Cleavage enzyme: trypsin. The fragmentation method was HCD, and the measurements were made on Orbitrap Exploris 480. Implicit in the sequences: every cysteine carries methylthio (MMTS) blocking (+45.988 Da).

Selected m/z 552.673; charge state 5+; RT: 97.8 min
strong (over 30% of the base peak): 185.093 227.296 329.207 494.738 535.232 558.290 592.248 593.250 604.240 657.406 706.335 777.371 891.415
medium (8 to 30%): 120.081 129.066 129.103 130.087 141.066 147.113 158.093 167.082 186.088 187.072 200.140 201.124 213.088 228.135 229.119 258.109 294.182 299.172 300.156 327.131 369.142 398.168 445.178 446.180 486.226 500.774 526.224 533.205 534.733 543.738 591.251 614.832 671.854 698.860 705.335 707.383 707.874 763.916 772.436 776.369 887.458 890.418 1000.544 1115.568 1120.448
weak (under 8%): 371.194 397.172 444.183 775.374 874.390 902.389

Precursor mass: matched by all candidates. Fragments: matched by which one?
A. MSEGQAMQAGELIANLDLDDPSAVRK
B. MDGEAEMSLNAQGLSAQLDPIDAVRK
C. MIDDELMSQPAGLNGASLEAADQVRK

A - MSEGQAMQAGELIANLDLDDPSAVRK. How many b and y ions does each candidate match? 15 for A, 1 for B and 2 for C.

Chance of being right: 0.99
Fragment assignments:
129.103 y1-H2O
130.087 y1-NH3
147.113 y1
258.109 internal AGE
299.172 internal IAN
300.156 internal GEL
329.207 y6++
371.194 internal AGEL
500.774 y9++
533.205 b5
558.290 y10++
604.240 b6
614.832 y11++
657.406 y6
671.854 y12++
698.860 y13-NH3++
763.916 y14++
772.436 y7
887.458 y8
1000.544 y9
1115.568 y10
1120.448 b11